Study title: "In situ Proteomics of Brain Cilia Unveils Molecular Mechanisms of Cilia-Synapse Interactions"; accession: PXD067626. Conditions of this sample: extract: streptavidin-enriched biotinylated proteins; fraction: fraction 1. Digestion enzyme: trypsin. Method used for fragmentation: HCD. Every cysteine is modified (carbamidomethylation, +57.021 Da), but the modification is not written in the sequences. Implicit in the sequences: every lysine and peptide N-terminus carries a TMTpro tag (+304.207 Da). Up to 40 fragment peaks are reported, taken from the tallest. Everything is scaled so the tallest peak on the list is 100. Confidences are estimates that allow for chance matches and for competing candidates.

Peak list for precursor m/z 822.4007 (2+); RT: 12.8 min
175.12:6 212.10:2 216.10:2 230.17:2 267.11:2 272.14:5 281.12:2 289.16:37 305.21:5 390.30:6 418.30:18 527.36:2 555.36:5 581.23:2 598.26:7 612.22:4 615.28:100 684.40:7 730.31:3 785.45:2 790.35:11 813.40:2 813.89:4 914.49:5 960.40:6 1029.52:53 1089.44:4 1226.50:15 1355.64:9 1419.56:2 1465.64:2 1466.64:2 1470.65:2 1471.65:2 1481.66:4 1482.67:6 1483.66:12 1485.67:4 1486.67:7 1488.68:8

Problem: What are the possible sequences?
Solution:
1) IHETEDPNDNR (prob. 99%)

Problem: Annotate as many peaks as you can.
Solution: 175.12 y1 | 289.16 y2 | 615.28 y5 | 730.31 y6 | 960.40 y8 | 1089.44 y9 | 1226.50 y10 | 418.30 b1 | 555.36 b2 | 684.40 b3 | 785.45 b4 | 914.49 b5 | 1029.52 b6 | 1355.64 b9 | 272.14 y2-NH3 | 598.26 y5-NH3 | 390.30 a1 | 527.36 a2 | 813.40 precursor-H2O++ | 813.89 precursor-NH3++ | 212.10 PN internal | 267.11 HE internal | 305.21 intact tag

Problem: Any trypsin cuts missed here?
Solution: No, none.